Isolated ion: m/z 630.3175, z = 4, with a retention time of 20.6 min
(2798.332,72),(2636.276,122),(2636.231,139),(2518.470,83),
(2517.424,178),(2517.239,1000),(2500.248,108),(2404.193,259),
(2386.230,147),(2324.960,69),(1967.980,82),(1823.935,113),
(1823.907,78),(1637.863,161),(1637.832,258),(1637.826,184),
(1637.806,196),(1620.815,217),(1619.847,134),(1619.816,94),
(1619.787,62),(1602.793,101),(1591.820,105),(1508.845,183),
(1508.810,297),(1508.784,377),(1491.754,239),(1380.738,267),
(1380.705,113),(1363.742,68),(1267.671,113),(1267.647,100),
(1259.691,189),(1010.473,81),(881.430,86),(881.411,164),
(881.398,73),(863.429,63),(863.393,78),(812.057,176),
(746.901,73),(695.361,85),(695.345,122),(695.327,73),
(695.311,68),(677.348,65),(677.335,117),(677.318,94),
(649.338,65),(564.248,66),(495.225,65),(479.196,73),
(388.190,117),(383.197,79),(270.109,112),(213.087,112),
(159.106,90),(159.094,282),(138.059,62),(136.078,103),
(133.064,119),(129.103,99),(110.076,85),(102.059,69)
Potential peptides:
* LPDGPAGSWEQLIQERRSHEVN [90%]
Modified residues: none
Elemental formula: C108H168N34O36
Calculated monoisotopic mass: 2517.2360 Da
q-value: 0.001
Source protein: Tumor necrosis factor ligand superfamily member 14 (TNFSF14, O43557)
Protein's organism: Homo sapiens
Observed mass: 2517.241 Da
Marked peaks:
1267.647 → y(10)
1380.738 → y(11)
1508.784 → y(12)
1637.832 → y(13)
1823.907 → y(14)
1967.980 → y(16)
383.197 → b(4)
695.327 → b(8)
881.411 → b(9)
1010.473 → b(10)
2386.230 → b(21)
1491.754 → y(12)-NH3
1619.816 → y(13)-H2O
1620.815 → y(13)-NH3
677.318 → b(8)-H2O
863.393 → b(9)-H2O
270.109 → internal PDG
159.094 → W immonium

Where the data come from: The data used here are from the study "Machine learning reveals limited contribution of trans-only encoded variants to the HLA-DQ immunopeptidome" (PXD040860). The sample analysed here came from Homo sapiens. Recorded for this sample: run type: fraction series; strain: IHW09072; material: HLA-homozygous B lymphoblastoid cells; medium: RPMI with 15% fetal bovine serum and sodium pyruvate; extract: HLA-DQ-bound peptides (SPVL3 antibody affinity eluate); fraction: RP-HPLC fraction 23. The analysis was done without digesting the sample with a protease. The experiment used TripleTOF 5600 as its mass spectrometer.